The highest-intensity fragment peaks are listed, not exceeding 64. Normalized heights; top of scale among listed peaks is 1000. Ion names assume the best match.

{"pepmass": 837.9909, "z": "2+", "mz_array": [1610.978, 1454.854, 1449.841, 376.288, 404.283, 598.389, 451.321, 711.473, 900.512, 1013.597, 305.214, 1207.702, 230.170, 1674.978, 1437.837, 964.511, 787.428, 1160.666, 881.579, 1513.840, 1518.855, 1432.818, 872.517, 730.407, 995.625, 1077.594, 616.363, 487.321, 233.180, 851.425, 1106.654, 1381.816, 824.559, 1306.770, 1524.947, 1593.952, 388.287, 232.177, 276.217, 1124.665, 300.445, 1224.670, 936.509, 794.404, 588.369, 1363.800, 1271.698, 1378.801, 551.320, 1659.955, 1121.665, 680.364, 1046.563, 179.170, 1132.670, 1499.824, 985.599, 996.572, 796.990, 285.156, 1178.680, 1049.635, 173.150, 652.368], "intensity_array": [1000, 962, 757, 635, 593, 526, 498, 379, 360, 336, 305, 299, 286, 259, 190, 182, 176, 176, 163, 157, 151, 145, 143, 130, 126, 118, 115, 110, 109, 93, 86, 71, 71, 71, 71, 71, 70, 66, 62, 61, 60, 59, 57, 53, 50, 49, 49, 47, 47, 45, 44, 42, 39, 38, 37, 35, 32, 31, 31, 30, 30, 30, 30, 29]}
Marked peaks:
mz,ion
451.321,y1
598.389,y2
711.473,y3
824.559,y4
881.579,y5
995.625,y6
1124.665,y7
1271.698,y8
404.283,b1
551.320,b2
680.364,b3
794.404,b4
851.425,b5
964.511,b6
1077.594,b7
1224.670,b8
1106.654,y7-H2O
1207.702,y8-CH4SO
487.321,b2-CH4SO
616.363,b3-CH4SO
730.407,b4-CH4SO
787.428,b5-CH4SO
900.512,b6-CH4SO
1013.597,b7-CH4SO
1160.666,b8-CH4SO
376.288,a1
652.368,a3
936.509,a6
1674.978,p
285.156,int. NGL
305.214,whole tag
Best match: (tmtpro)-VM(ox)ENGLLFK(tmtpro) (prob. 99%)
Modified residues: a TMTpro tag on the N-terminus, oxidation on M2 and a TMTpro tag on K9 | Chemical formula: C64[13C]14H129N13[15N]4O20S | Bond coverage: 8 of 8 | Protein match: Glycerol-3-phosphate dehydrogenase 1-like protein (GPD1L, Q8N335) | Location: 172-180

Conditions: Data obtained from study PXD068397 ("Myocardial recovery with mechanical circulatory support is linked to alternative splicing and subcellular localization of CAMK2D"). Sample origin: Homo sapiens. The digest was prepared with trypsin. The experiment used Q Exactive HF-X as its mass spectrometer. Processing: isotope clusters collapsed and converted to charge 1; other peaks left as measured.